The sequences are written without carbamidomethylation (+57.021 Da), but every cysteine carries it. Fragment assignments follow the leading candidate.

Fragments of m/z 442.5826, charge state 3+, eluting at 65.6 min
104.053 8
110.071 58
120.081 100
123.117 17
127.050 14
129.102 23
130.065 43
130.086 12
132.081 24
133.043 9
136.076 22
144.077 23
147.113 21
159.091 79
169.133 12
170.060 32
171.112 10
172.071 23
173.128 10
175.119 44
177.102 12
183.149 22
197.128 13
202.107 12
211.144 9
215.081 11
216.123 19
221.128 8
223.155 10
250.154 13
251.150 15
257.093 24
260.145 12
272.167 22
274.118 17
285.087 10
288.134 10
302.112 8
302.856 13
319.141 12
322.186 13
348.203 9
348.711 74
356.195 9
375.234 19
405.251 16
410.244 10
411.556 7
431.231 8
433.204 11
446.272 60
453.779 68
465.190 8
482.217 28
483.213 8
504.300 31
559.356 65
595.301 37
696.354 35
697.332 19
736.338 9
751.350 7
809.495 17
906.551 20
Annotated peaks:
110.071 → imm(H)
120.081 → imm(F)
144.077 → a2
172.071 → b2
175.119 → y1
183.149 → internal-PL-CO
211.144 → internal-PL
223.155 → internal-LH-CO
251.150 → internal-LH
302.112 → b3-NH3
319.141 → b3
322.186 → internal-HIA
348.203 → internal-PLH
348.711 → y6^2
375.234 → y3
405.251 → y7^2
446.272 → y4
453.779 → y8^2
504.300 → y9^2
559.356 → y5
809.495 → y7
906.551 → y8
Putative peptide: NGFTPLHIASLR
Chance of being right: 99%
Modifications: none
Chemical formula: C60H96N18O16
Theoretical neutral mass: 1324.7252 Da
Bonds covered: 9 of 11
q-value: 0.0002
Precursor neutral mass: 1324.726 Da
Residues whose order the peaks leave open: N1-G2, S10-L11

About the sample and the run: The protease used was trypsin. The instrument in this experiment was Q Exactive HF-X; ions were fragmented by HCD.